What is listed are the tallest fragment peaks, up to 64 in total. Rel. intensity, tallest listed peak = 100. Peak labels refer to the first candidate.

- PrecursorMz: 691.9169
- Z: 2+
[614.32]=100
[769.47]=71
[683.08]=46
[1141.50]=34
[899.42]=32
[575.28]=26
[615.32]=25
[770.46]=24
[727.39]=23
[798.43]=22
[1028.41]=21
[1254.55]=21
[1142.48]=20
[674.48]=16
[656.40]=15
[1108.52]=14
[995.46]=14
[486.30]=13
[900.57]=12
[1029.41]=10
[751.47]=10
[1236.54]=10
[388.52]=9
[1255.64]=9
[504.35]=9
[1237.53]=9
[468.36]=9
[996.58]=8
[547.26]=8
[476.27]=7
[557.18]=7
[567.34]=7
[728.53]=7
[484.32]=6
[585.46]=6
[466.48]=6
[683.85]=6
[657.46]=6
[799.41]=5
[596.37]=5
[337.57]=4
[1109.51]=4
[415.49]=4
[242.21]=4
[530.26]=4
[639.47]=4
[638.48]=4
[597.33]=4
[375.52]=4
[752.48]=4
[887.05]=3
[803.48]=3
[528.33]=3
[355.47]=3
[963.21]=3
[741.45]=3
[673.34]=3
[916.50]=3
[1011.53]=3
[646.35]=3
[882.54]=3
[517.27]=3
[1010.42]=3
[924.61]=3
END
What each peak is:
* 517.27 = y4
* 614.32 = y5 +P
* 727.39 = y6 +I
* 798.43 = y7 +A
* 899.42 = y8 +T
* 1028.41 = y9 +E
* 1141.50 = y10 +L
* 1254.55 = y11 +L
* 242.21 = b2 +KL
* 484.32 = b4 +LE
* 585.46 = b5 +T
* 656.40 = b6 +A
* 769.47 = b7 +I
* 995.46 = b9 +PE
* 1108.52 = b10 +L
* 1236.54 = b11 +Q
* 596.37 = y5-H2O
* 882.54 = y8-NH3
* 1010.42 = y9-H2O
* 1011.53 = y9-NH3
* 567.34 = b5-H2O
* 751.47 = b7-H2O
* 557.18 = a5
* 741.45 = a7
* 683.08 = parent-H2O++
* 615.32 = y5 M+1
* 657.46 = b6 M+1
* 728.53 = y6 M+1
* 770.46 = b7 M+1
* 799.41 = y7 M+1
* 900.57 = y8 M+1
* 996.58 = b9 M+1
* 1029.41 = y9 M+1
* 1109.51 = b10 M+1
* 1142.48 = y10 M+1
* 1237.53 = b11 M+1
* 1255.64 = y11 M+1
Proposed peptides:
* KLLETAIPELQK [99%]
PTMs: none | Calculated mass: 1381.8181 Da | Intensity explained: 79% | Bond coverage: 11 of 11 | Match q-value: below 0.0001 | Protein match: Malate dehydrogenase (BEMITA_LOCUS7551, A0A7S5HG64) | Measured neutral mass: 1381.819 Da

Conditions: The sample originates from Bemisia tabaci. The sample: material: whole adult insects; medium: cotton seedlings. The protease used was trypsin. The measurements were made on LTQ Orbitrap Velos. Fragment masses are of low resolution, good to about 0.5 m/z.